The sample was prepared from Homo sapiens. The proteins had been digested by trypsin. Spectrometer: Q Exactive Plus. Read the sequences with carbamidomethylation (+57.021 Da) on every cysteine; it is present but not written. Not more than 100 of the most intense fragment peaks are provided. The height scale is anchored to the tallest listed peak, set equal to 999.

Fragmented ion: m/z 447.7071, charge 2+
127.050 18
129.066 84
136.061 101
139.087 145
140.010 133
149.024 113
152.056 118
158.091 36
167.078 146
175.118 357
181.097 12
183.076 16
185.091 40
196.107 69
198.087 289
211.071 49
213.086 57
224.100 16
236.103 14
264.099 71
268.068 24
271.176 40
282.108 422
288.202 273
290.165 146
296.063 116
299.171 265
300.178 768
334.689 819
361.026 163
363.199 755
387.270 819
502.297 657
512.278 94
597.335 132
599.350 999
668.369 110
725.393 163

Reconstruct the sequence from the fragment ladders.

The neutral mass of the precursor (m/z 447.7071, 2+) is 893.400 Da.

y series, reading in from the C-terminus, initial value water plus a proton (19.018):
y1 175.118: +156.100 = R
y2 288.202: +113.084 = L/I
y3 387.270: +99.068 = V
y4 502.297: +115.027 = D
y5 599.350: +97.053 = P
Mass difference, last y ion to MH+: 295.06 = a gap (residues unknown)

b ions, from the N-terminus, starting at a proton (1.007):
b ion 129.066: +128.059 = tentatively Q, or A + G, order unknown
b ion 296.063: +166.997 = S(+79.97)

From these steps alone: (128.059 Da)S(+79.97)PDVLR. Leu and Ile weigh the same, so both are written L.

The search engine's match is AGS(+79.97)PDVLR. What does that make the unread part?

AG accounts for the 128.059 gap (calc. 128.059).
Total: 893.401 Da calculated, 893.400 Da from the precursor.

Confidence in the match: 99%
Ion assignments:
y1	175.118
y2	288.202
y3	387.270
y4	502.297
y5	599.350
y5(2+)	300.178
b2	129.066
b3	296.063
y1-NH3	158.091
y2-NH3	271.176
y6-H3PO4	668.369
y6-H3PO4(2+)	334.689
y7-H3PO4	725.393
y7-H3PO4(2+)	363.199
b3-H3PO4	198.087
a3	268.068
int(PD-CO)	185.091
int(PD)	213.086